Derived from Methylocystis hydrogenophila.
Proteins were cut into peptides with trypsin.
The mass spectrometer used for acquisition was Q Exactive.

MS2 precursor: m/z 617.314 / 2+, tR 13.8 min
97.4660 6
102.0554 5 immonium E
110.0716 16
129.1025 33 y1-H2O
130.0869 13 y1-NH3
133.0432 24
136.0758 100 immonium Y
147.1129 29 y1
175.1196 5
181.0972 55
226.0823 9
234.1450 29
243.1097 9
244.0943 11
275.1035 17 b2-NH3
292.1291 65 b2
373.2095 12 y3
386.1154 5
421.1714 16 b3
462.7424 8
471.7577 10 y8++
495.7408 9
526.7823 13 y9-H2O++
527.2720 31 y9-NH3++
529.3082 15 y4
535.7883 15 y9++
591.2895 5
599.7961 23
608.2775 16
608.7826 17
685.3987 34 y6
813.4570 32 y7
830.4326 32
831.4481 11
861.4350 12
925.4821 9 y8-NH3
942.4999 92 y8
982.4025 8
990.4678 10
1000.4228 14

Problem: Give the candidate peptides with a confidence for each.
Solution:
- YQEQGVRPEK, probability 0.99